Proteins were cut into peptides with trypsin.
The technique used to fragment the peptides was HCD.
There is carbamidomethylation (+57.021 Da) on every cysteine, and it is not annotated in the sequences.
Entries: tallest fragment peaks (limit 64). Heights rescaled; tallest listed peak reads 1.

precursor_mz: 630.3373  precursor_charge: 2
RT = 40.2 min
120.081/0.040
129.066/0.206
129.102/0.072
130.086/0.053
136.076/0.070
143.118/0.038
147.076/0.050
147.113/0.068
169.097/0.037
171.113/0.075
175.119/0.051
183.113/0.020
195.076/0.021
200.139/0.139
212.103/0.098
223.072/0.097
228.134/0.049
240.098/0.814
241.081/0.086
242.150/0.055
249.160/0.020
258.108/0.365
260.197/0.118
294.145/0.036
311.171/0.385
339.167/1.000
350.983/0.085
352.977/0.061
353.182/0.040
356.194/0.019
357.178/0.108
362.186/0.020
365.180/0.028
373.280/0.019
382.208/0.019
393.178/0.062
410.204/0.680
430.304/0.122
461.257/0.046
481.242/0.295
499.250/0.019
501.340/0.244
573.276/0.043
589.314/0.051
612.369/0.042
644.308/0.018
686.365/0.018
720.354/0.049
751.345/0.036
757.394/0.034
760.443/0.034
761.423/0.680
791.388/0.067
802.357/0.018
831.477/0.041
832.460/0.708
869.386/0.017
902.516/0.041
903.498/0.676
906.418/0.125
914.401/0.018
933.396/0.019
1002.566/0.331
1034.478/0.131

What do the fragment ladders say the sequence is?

Precursor at m/z 630.3373 and 2+, hence neutral mass 1258.660 Da.

From a start of water plus a proton (19.018), the y ions read from the C-terminal end:
y1 147.113: +128.095 = K
y2 260.197: +113.084 = L/I
y3 373.280: +113.083 = L/I
y4 430.304: +57.024 = G
y5 501.340: +71.036 = A
y7 761.423: +260.083 = possibly E + M
y8 832.460: +71.037 = A
y9 903.498: +71.038 = A
y10 1002.566: +99.068 = V
MH+ minus the last y ion: 257.10 = possibly A + W, or C(+57.02) + P, or E + Q

b-ion series, N-terminus onward, starting at 1.007 (a proton):
b2 258.108: +257.101 = possibly A + W, or C(+57.02) + P, or E + Q
b3 357.178: +99.070 = V
b5 499.250: +142.072 = perhaps A + A

These singly charged ions give only part of the sequence: <gap 257.101>VAA<gap 260.083>AGLLK. L = Leu or Ile.

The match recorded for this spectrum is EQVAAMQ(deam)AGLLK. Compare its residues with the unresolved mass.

EQ weighs 257.101, for the gap of 257.101.
MQ(deam) weighs 260.083, for the gap of 260.083.
Peptide mass: 1258.659 Da (calculated).

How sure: confident
What each peak is: 147.113 y1 +K, 260.197 y2 +L, 373.280 y3 +L, 430.304 y4 +G, 501.340 y5 +A, 761.423 y7 +MQ(deam), 832.460 y8 +A, 903.498 y9 +A, 1002.566 y10 +V, 258.108 b2 +EQ, 357.178 b3 +V, 499.250 b5 +AA, 129.102 y1-18, 130.086 y1-17, 240.098 b2-18, 241.081 b2-17, 339.167 b3-18, 410.204 b4-18, 481.242 b5-18, 869.386 b9-18, 129.066 internal AG, 143.118 internal VA-28, 171.113 internal VA, 200.139 internal QV-28, 228.134 internal QV, 242.150 internal VAA